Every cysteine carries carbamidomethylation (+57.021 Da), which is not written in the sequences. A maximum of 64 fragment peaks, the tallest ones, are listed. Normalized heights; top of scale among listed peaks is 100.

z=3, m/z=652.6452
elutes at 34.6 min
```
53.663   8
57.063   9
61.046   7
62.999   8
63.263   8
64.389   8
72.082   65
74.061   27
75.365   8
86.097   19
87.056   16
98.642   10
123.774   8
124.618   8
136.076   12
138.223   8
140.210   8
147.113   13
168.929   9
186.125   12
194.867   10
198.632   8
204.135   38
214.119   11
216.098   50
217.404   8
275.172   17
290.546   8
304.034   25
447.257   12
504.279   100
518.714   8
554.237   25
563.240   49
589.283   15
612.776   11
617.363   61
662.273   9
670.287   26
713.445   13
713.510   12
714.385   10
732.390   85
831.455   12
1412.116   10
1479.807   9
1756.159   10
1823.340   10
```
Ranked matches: {"TNVHHYDGSNVDLGTAAGK": "very strong, 99%"}
Calculated mass: 1954.9133 Da
Error: +0.2 ppm
Explained intensity: 74%
Bonds covered: 10 of 18
Protein: Large subunit ribosomal protein L30e (CNAG_00232, J9VG91)
Stretches of unproven order: T1-N2, V3-H5, Y6-N10, T15-A16
Fragment matches:
```
53.663   8 (?)
57.063   9 (?)
61.046   7 (?)
62.999   8 (?)
63.263   8 (?)
64.389   8 (?)
72.082   65 (Imm-V)
74.061   27 (y1++)
75.365   8 (?)
86.097   19 (Imm-L/I)
87.056   16 (Imm-N)
98.642   10 (?)
123.774   8 (?)
124.618   8 (?)
136.076   12 (Imm-Y)
138.223   8 (?)
140.210   8 (?)
147.113   13 (y1)
168.929   9 (?)
186.125   12 (y2-H2O)
194.867   10 (?)
198.632   8 (?)
204.135   38 (y2)
214.119   11 (internal-NV)
216.098   50 (b2)
217.404   8 (?)
275.172   17 (y3)
290.546   8 (?)
304.034   25 (?)
447.257   12 (y5)
504.279   100 (y6)
518.714   8 (?)
554.237   25 (b10-H2O++)
563.240   49 (b10++)
589.283   15 (b5)
612.776   11 (b11++)
617.363   61 (y7)
662.273   9 (?)
670.287   26 (b12++)
713.445   13 (?)
713.510   12 (?)
714.385   10 (y8-H2O)
732.390   85 (y8)
831.455   12 (y9)
1412.116   10 (?)
1479.807   9 (?)
1756.159   10 (?)
1823.340   10 (?)
```

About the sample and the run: The sample originates from Cryptococcus neoformans VNI. Sample details: strain: clinical isolate 2807 (VNI); material: cytoplasmic protein extract of yeast cells; medium: minimal medium. Protein digestion was performed with trypsin. Spectra were acquired on Q Exactive HF.